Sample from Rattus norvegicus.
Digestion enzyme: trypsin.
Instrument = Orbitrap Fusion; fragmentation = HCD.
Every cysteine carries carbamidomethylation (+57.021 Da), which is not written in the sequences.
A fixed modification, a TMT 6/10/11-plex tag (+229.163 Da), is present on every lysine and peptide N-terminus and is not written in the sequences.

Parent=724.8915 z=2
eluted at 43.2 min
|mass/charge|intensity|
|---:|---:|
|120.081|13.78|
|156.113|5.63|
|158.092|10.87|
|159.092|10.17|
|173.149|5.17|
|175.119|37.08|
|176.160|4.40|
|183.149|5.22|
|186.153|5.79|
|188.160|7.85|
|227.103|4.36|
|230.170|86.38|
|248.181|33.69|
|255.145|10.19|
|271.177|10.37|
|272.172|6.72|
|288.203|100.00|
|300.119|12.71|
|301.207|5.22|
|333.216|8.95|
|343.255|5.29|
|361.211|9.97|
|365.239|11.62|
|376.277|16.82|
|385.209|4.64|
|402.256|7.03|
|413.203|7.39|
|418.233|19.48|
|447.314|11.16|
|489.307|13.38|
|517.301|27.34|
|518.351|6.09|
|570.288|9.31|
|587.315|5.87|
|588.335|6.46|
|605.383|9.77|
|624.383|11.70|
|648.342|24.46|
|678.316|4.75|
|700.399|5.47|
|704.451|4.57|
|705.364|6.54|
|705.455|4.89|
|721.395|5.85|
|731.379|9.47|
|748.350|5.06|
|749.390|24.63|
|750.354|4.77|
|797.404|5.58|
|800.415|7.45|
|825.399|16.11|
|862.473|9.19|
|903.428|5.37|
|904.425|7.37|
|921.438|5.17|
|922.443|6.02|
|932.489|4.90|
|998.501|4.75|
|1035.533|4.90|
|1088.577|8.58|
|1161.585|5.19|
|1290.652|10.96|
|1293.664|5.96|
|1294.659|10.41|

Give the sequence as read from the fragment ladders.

The precursor at m/z 724.8915, charge 2+, has a neutral mass of 1447.768 Da.

The y series goes from the C-terminus, and its starting value is water plus a proton (19.018):
y1 175.119: +156.101 = R
y2 288.203: +113.084 = L/I
y(n) 587.315: +299.112 = an unassigned stretch
y(n) 700.399: +113.084 = L/I
y(n) 932.489: +232.090 = a mass that would fit M + T
y(n) 1088.577: +156.088 = a mass that would fit R, or G + V
Between the last y ion and the whole peptide (MH+): 360.20 = M with the terminal +229.16

For the b series, read from the N-terminus and start from a proton (1.007):
b1 361.211: +360.204 = M with the terminal +229.16
b2 418.233: +57.022 = G
b3 517.301: +99.068 = V
b4 648.342: +131.041 = M
b5 749.390: +101.048 = T
b6 862.473: +113.083 = L/I
b(n) 1161.585: +299.112 = an unassigned stretch
From the end of the b ladder to the whole peptide (MH+, less water): 269.18 = a mass that would fit L/I + R

Partial sequence: MGVMTL{299.112}LR. Read L as L or I.

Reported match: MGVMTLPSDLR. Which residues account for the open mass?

- PSD: calculated 299.112, observed 299.112
Calculated mass 1447.773 Da; observed 1447.768 Da.

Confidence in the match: 99%
Explained peaks: 158.092 = y(1)-NH3, 175.119 = y(1), 230.170 = cleaved tag, 271.177 = y(2)-NH3, 288.203 = y(2), 300.119 = internal PSD, 333.216 = a(1), 361.211 = b(1), 413.203 = internal LPSD, 418.233 = b(2), 489.307 = a(3), 517.301 = b(3), 570.288 = y(5)-NH3, 587.315 = y(5), 648.342 = b(4), 700.399 = y(6), 721.395 = a(5), 731.379 = b(5)-H2O, 749.390 = b(5), 862.473 = b(6), 932.489 = y(8), 1088.577 = y(10), 1161.585 = b(9)